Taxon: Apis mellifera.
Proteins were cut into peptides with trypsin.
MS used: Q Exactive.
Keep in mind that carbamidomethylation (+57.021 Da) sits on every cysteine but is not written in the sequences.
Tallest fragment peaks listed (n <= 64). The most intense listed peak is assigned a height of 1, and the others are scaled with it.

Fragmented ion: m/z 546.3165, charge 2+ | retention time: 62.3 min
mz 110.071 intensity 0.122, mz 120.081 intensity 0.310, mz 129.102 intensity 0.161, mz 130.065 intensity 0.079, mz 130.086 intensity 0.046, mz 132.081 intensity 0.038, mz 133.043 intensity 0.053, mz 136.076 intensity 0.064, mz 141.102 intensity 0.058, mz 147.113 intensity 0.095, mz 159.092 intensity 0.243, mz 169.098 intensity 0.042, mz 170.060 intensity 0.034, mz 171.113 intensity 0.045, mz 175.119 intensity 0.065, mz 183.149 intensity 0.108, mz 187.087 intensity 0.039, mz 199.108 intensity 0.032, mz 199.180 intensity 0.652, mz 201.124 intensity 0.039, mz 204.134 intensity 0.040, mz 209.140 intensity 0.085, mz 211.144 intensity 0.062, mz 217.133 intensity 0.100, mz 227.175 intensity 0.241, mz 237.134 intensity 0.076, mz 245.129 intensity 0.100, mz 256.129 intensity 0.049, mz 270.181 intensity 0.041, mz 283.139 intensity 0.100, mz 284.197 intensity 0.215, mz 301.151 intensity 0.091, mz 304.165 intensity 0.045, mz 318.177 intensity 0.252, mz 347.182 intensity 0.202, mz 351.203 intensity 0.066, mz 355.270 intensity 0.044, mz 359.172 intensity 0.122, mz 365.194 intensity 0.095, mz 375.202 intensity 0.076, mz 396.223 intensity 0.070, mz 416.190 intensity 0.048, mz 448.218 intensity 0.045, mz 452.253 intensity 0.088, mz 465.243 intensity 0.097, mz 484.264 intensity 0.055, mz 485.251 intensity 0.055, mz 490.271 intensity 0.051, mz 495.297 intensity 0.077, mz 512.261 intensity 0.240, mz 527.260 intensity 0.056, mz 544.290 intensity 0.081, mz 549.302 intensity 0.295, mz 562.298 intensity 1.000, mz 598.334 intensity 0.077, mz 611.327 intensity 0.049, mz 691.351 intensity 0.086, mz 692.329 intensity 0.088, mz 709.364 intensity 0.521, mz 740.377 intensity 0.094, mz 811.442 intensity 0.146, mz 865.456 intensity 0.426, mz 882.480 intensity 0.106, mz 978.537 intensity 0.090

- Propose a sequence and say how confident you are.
  ILGVFPFNGK
ID confidence: confident

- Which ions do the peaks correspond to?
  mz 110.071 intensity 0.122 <unassigned>, mz 120.081 intensity 0.310 <immonium F>, mz 129.102 intensity 0.161 <y1-H2O>, mz 130.065 intensity 0.079 <unassigned>, mz 130.086 intensity 0.046 <y1-NH3>, mz 132.081 intensity 0.038 <unassigned>, mz 133.043 intensity 0.053 <unassigned>, mz 136.076 intensity 0.064 <unassigned>, mz 141.102 intensity 0.058 <unassigned>, mz 147.113 intensity 0.095 <y1>, mz 159.092 intensity 0.243 <unassigned>, mz 169.098 intensity 0.042 <unassigned>, mz 170.060 intensity 0.034 <unassigned>, mz 171.113 intensity 0.045 <internal LG>, mz 175.119 intensity 0.065 <unassigned>, mz 183.149 intensity 0.108 <unassigned>, mz 187.087 intensity 0.039 <unassigned>, mz 199.108 intensity 0.032 <unassigned>, mz 199.180 intensity 0.652 <a2>, mz 201.124 intensity 0.039 <unassigned>, mz 204.134 intensity 0.040 <y2>, mz 209.140 intensity 0.085 <unassigned>, mz 211.144 intensity 0.062 <unassigned>, mz 217.133 intensity 0.100 <internal FP-CO>, mz 227.175 intensity 0.241 <b2>, mz 237.134 intensity 0.076 <unassigned>, mz 245.129 intensity 0.100 <internal FP>, mz 256.129 intensity 0.049 <unassigned>, mz 270.181 intensity 0.041 <internal LGV>, mz 283.139 intensity 0.100 <unassigned>, mz 284.197 intensity 0.215 <b3>, mz 301.151 intensity 0.091 <y3-NH3>, mz 304.165 intensity 0.045 <internal GVF>, mz 318.177 intensity 0.252 <y3>, mz 347.182 intensity 0.202 <unassigned>, mz 351.203 intensity 0.066 <unassigned>, mz 355.270 intensity 0.044 <unassigned>, mz 359.172 intensity 0.122 <internal PFN>, mz 365.194 intensity 0.095 <unassigned>, mz 375.202 intensity 0.076 <unassigned>, mz 396.223 intensity 0.070 <unassigned>, mz 416.190 intensity 0.048 <internal PFNG>, mz 448.218 intensity 0.045 <y4-NH3>, mz 452.253 intensity 0.088 <unassigned>, mz 465.243 intensity 0.097 <y4>, mz 484.264 intensity 0.055 <unassigned>, mz 485.251 intensity 0.055 <unassigned>, mz 490.271 intensity 0.051 <unassigned>, mz 495.297 intensity 0.077 <unassigned>, mz 512.261 intensity 0.240 <unassigned>, mz 527.260 intensity 0.056 <unassigned>, mz 544.290 intensity 0.081 <unassigned>, mz 549.302 intensity 0.295 <unassigned>, mz 562.298 intensity 1.000 <y5>, mz 598.334 intensity 0.077 <unassigned>, mz 611.327 intensity 0.049 <unassigned>, mz 691.351 intensity 0.086 <unassigned>, mz 692.329 intensity 0.088 <unassigned>, mz 709.364 intensity 0.521 <y6>, mz 740.377 intensity 0.094 <unassigned>, mz 811.442 intensity 0.146 <unassigned>, mz 865.456 intensity 0.426 <y8>, mz 882.480 intensity 0.106 <unassigned>, mz 978.537 intensity 0.090 <y9>

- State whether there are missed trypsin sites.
  No site was missed.

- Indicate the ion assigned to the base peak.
  The peak at m/z 562.298 is y5: the last 5 residues (PFNGK), charge 1+.